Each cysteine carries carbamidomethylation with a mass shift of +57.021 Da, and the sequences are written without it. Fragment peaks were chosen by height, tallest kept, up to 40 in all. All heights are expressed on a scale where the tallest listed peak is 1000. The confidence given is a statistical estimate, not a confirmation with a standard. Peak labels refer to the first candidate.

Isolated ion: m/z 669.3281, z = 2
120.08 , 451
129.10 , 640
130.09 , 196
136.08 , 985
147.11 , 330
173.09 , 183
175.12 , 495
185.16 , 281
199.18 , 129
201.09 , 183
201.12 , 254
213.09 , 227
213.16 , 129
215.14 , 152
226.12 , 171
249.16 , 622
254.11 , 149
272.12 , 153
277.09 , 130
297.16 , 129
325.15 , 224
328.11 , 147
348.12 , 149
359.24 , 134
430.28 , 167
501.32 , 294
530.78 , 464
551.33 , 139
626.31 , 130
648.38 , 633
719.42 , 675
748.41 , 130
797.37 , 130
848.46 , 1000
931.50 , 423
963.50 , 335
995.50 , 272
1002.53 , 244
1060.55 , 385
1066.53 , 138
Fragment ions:
175.12  y1 +R
359.24  y3 +AL
430.28  y4 +A
501.32  y5 +A
648.38  y6 +F
719.42  y7 +A
848.46  y8 +E
995.50  y9 +M[Oxidation]
1066.53  y10 +A
201.09  b2 +EA
272.12  b3 +A
931.50  y9-CH4SO
1002.53  y10-CH4SO
254.11  b3-H2O
325.15  b4-H2O
173.09  a2
277.09  internal M[Oxidation]E
348.12  internal AM[Oxidation]E
120.08  immonium F
Candidate: EAAAM[Oxidation]EAFAAALR
Match confidence: near certain
Modified residues: oxidation on M5
Molecular formula: C57H92N16O19S
Theoretical neutral mass: 1336.6445 Da
Cleavages seen: 10 of 12
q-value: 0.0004
Precursor neutral mass: 1336.642 Da

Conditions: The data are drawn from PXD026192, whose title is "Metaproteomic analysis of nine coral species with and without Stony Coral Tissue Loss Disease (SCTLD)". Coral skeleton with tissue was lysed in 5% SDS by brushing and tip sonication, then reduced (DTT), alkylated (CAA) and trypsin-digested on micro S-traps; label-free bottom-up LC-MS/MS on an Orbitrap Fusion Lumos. Digested with trypsin. Data acquired on Orbitrap Fusion Lumos.